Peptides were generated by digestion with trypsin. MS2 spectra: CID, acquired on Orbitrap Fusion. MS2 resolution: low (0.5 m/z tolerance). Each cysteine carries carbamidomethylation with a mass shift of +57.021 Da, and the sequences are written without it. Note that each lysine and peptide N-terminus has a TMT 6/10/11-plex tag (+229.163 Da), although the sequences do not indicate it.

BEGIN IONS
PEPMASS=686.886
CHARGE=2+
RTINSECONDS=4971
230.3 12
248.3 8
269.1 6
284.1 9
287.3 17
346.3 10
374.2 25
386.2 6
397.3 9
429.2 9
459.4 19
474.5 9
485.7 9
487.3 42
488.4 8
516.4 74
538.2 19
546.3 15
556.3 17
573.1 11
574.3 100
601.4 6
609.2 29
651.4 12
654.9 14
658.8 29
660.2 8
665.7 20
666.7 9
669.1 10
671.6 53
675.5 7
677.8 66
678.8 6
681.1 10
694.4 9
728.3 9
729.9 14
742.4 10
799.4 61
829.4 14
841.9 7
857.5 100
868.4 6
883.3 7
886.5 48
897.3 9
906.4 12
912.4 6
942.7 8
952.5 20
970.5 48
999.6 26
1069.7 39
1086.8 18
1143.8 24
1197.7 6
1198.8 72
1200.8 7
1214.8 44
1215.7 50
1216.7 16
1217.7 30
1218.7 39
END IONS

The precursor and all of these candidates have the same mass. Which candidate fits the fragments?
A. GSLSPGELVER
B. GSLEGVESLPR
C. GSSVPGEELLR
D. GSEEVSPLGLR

A. Matches (b and y ions) = 15 for A, 8 for B, 6 for C and 5 for D.

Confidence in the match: very high
Peak labels:
287.3  b1
346.3  a2
374.2  b2
386.2  y3-NH3
459.4  a3
487.3  b3
488.4  b3 M+1
516.4  y4
546.3  a4
556.3  b4-H2O
574.3  b4
671.6  b5
677.8  prec-H2O^2
728.3  b6
799.4  y7
857.5  b7
868.4  y8-H2O
886.5  y8
942.7  a8
952.5  b8-H2O
970.5  b8
999.6  y9
1069.7  b9
1198.8  b10